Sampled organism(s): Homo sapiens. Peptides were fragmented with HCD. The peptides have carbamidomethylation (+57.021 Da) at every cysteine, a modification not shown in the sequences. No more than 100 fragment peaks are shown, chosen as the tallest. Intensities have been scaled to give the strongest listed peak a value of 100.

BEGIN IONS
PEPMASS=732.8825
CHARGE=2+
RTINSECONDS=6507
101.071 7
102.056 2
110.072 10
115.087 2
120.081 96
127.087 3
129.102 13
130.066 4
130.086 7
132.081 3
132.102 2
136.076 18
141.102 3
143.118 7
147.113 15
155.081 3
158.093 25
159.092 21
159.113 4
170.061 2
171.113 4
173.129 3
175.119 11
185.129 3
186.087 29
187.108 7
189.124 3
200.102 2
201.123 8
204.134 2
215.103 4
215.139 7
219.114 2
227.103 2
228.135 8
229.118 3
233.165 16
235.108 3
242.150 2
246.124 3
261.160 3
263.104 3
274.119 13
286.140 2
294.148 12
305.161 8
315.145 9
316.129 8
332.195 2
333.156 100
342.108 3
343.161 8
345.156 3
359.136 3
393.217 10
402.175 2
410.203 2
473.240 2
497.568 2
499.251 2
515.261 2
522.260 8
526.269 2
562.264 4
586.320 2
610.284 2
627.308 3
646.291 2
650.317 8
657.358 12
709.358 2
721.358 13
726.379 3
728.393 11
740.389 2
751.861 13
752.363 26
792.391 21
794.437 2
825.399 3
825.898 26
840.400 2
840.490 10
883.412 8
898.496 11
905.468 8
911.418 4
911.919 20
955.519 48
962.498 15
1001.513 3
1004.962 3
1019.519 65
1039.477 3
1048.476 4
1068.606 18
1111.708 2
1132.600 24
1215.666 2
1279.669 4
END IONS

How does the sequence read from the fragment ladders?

At charge 2+, a precursor m/z of 732.8825 gives a neutral mass of 1463.750 Da.

Starting from water plus a proton (19.018), the y series reads from the C-terminus:
y1 147.113: +128.095 = K
y2 294.148: +147.035 = M(+15.99)
y3 393.217: +99.069 = V
y4 522.260: +129.043 = E
y5 650.317: +128.057 = Q
y6 721.358: +71.041 = A
y7 792.391: +71.033 = A
y8 905.468: +113.077 = L/I
y9 962.498: +57.030 = G
y10 1019.519: +57.021 = G
y11 1132.600: +113.081 = L/I
y12 1279.669: +147.069 = F
From the last y ion up to MH+: 185.09 = perhaps A + N, or G + Q (order unknown)

b ladder as read from the N-terminus, with a proton (1.007) as the base:
b2 186.087: +185.080 = perhaps A + N, or G + Q (order unknown)
b3 333.156: +147.069 = F

Partial sequence: [185.080]FLGGLAAQEVM[+15.9949]K. I and L are not distinguished.

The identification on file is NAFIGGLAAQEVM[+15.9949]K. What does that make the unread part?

Gap 185.080 -> NA (185.080)
The peptide's calculated mass is 1463.744 Da.

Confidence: 99%
Assigned peaks: {"Imm-Q": 101.07, "Imm-E": 102.06, "Imm-F": 120.08, "y1-H2O": 129.10, "y1-NH3": 130.09, "internal IG-CO": 143.12, "y1": 147.11, "a2": 158.09, "internal IG": 171.11, "internal LA": 185.13, "b2": 186.09, "internal AQ": 200.10, "internal EV-CO": 201.12, "internal AF": 219.11, "internal IGG": 228.14, "internal EV": 229.12, "internal FI-CO": 233.17, "internal GLA": 242.15, "internal FI": 261.16, "y2": 294.15, "a3": 305.16, "b3-H2O": 315.15, "b3-NH3": 316.13, "internal AFI": 332.20, "b3": 333.16, "y3": 393.22, "y9-NH3++": 473.24, "y4": 522.26, "y5-CH4SO": 586.32, "y5": 650.32, "y6-CH4SO": 657.36, "y6": 721.36, "y7-CH4SO": 728.39, "y7": 792.39, "y9-CH4SO": 898.50, "y8": 905.47, "y10-CH4SO": 955.52, "y9": 962.50, "y10-H2O": 1001.51, "y10": 1019.52, "y11-CH4SO": 1068.61, "y11": 1132.60, "y12-CH4SO": 1215.67, "y12": 1279.67}